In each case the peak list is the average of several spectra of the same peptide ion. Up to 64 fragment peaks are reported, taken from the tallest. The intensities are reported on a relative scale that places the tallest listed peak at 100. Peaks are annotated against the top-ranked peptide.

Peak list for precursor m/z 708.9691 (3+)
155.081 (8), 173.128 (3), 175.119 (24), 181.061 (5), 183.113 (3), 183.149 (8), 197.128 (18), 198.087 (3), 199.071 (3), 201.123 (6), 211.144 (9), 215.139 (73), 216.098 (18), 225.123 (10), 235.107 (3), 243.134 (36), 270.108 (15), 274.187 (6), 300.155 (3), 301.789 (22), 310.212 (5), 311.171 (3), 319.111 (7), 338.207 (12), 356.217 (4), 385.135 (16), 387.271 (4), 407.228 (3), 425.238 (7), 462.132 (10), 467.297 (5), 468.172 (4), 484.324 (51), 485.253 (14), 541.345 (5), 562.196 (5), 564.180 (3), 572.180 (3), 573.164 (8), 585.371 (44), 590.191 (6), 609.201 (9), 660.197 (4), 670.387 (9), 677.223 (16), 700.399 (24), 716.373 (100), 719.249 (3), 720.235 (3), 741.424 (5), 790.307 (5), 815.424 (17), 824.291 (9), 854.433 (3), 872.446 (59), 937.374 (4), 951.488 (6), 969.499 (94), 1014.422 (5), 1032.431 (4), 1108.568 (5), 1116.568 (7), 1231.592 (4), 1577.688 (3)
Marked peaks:
internal PG: 155.081
y1: 175.119
internal PI-CO: 183.149
internal PI: 211.144
a2: 215.139
b2-H2O: 225.123
b2: 243.134
internal PGD: 270.108
y2: 274.187
internal PIV: 310.212
b3-H2O: 338.207
b3: 356.217
internal PGDD: 385.135
y3: 387.271
b4-H3PO4: 425.238
y4-NH3: 467.297
y4: 484.324
y9²⁺: 485.253
y5: 585.371
y6: 700.399
y7: 815.424
y8-H2O: 854.433
y8: 872.446
y9-H2O: 951.488
y9: 969.499
y10: 1116.568
y11: 1231.592
Candidates:
1) ELLS[Phospho]QY[Phospho]DFPGDDTPIVR [confident, 99%]
Formula: C88H135N21O36P2
Theoretical neutral mass: 2123.8854 Da
Explained intensity: 63%
Bond coverage: 13 of 16
Order not shown by the fragments: E1-L2, S4-Y6

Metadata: Taxonomy: Escherichia coli. Fragmentation by HCD.